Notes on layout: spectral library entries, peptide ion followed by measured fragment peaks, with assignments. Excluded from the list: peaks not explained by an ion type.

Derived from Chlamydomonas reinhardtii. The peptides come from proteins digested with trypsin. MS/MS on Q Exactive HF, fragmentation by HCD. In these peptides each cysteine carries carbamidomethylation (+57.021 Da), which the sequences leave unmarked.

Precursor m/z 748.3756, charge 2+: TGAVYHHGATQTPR
```
110.072 | 481 "immonium H"
112.087 | 61 "immonium R-17"
136.076 | 57 "immonium Y"
159.076 | 150 "b2"
175.119 | 188 "y1"
195.087 | 94 "int. HG"
230.114 | 619 "b3"
255.145 | 140 "y2-17"
272.171 | 186 "y2"
273.133 | 66 "int. YH-28"
275.124 | 101 "int. HH"
301.129 | 180 "int. YH"
301.186 | 208 "a4"
329.182 | 238 "b4"
373.218 | 56 "y3"
434.225 | 225 "y8^2+"
438.186 | 58 "int. YHH"
464.248 | 88 "a5"
474.236 | 57 "b5-18"
492.240 | 87 "b5"
502.755 | 303 "y9^2+"
584.285 | 222 "y10^2+"
601.310 | 194 "a6"
611.295 | 108 "b6-18"
629.303 | 198 "b6"
633.819 | 70 "y11^2+"
673.357 | 100 "y6"
730.386 | 832 "y7"
739.369 | 165 "precursor-18^2+"
766.358 | 128 "b7"
823.392 | 93 "b8"
850.419 | 52 "y8-17"
867.442 | 1000 "y8"
1004.500 | 468 "y9"
1123.523 | 52 "b11"
1167.558 | 216 "y10"
```
Estimated probability: 99%

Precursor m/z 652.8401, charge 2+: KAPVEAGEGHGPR
```
110.072 | 154 "immonium H"
175.119 | 220 "y1"
182.130 | 82 "b2-18"
200.140 | 85 "b2"
268.166 | 81 "int. APV"
272.172 | 97 "y2"
326.171 | 236 "int. PVE"
329.191 | 117 "y3"
397.209 | 129 "int. APVE"
446.209 | 99 "y9-18^2+"
455.213 | 125 "y9^2+"
504.746 | 130 "y10^2+"
523.274 | 169 "y5"
553.273 | 1000 "y11^2+"
588.793 | 145 "y12^2+"
709.338 | 412 "y7"
780.376 | 442 "y8"
909.416 | 735 "y9"
1008.489 | 255 "y10"
1105.540 | 505 "y11"
1176.577 | 177 "y12"
```
Estimated probability: 99%